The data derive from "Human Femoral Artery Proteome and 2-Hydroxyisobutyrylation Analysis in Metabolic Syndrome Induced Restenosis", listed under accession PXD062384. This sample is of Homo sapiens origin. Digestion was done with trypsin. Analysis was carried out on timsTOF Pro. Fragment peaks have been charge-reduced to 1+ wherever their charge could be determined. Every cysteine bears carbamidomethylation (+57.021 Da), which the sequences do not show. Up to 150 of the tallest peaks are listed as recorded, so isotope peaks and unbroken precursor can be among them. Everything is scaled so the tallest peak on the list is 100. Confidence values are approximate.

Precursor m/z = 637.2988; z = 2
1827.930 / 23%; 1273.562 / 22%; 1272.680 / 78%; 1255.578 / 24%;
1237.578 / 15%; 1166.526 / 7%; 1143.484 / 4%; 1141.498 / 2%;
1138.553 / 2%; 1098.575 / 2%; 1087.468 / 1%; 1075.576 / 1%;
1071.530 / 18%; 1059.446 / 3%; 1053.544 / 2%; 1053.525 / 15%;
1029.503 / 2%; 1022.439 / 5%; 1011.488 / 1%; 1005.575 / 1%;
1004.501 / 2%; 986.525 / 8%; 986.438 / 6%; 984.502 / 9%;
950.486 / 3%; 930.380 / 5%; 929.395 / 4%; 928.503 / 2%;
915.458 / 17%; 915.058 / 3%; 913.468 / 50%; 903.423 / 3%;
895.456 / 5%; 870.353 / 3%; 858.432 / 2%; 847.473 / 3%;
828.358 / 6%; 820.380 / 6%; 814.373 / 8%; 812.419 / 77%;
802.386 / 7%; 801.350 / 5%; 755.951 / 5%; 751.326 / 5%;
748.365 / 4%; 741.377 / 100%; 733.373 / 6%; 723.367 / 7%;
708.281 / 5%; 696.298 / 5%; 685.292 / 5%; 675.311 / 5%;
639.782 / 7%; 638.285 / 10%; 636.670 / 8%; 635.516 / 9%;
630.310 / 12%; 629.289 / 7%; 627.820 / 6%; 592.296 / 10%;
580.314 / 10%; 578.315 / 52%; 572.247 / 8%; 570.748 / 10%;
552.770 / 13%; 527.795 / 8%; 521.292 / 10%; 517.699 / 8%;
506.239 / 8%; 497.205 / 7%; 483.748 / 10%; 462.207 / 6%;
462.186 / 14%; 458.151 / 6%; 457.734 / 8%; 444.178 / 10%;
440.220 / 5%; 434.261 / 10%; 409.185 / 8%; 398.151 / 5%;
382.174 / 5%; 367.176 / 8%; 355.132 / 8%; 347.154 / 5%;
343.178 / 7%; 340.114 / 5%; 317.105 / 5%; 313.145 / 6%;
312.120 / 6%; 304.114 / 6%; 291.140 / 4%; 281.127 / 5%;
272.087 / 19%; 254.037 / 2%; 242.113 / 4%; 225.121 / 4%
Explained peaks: 434.261: y4, 521.292: y5 +S, 578.315: y6 +G, 741.377: y7 +Y, 812.419: y8 +A, 913.468: y9 +T, 984.502: y10 +A, 1071.530: y11 +S, 462.186: b5, 696.298: b7 +AY, 723.367: y7-H2O, 895.456: y9-H2O, 483.748: y10-H2O 2+, 1053.525: y11-H2O, 272.087: b3-H2O, 444.178: b5-H2O, 1022.439: b11-H2O, 347.154: int SSAT
Best match: DSSATAYGSTVSK 99%
Molecular formula: C52H84N14O23 | Calculated monoisotopic mass: 1272.5834 Da | Mass error: -0.3 ppm | Explained intensity: 42% | Bonds covered: 8 of 12 | Precursor neutral mass: 1272.583 Da | Peptide ends: one end was not made by the enzyme | Residues whose order the peaks leave open: D1-S2, T10-K13